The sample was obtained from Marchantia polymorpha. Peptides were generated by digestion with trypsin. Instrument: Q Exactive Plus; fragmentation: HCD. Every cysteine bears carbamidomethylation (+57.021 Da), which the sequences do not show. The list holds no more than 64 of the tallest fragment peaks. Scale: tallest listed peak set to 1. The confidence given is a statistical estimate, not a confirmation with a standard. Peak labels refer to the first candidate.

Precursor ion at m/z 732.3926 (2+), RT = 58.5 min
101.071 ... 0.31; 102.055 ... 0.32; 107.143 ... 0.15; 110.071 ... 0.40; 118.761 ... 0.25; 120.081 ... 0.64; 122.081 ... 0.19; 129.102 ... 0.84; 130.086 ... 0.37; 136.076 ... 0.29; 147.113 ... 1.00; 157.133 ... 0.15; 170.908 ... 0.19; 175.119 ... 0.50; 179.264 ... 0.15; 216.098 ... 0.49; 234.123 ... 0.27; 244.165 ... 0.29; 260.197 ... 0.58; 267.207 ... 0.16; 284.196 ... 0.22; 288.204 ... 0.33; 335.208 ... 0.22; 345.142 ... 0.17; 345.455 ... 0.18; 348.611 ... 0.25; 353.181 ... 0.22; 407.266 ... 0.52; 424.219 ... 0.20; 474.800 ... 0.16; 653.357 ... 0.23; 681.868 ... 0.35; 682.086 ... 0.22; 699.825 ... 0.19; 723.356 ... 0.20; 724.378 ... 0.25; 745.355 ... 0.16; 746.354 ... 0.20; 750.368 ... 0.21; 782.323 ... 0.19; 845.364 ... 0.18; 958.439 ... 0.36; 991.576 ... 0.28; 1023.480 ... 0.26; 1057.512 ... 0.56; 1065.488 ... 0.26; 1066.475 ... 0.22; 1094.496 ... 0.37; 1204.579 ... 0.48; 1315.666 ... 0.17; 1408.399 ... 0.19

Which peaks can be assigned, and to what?
147.113 = y1 +K, 260.197 = y2 +L, 407.266 = y3 +F, 991.576 = y8, 653.357 = y11++ +GEQ, 681.868 = y12++ +G, 216.098 = b3 +TGG, 345.142 = b4 +E, 845.364 = b8, 958.439 = b9 +I, 1057.512 = b10 +V, 1204.579 = b11 +F, 129.102 = y1-H2O, 130.086 = y1-NH3, 101.071 = imm. Q, 102.055 = imm. E, 120.081 = imm. F

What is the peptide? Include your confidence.
TGGEQKDEIVFLK
Probability correct: 0.99

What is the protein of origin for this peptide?
Zinc finger PHD-type domain-containing protein (AXG93_154s2150, A0A176VIH2), residues 1063 to 1075; number of other genes with the same peptide: 1.

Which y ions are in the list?
y1, y2, y3, y8, y11 and y12.

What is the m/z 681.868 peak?
The ion observed at m/z 681.868 is y12++. It represents the last 12 residues (GGEQKDEIVFLK), charge 2+.

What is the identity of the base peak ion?
Ion y1 is the peak at m/z 147.113: the last residue (K), charge 1+.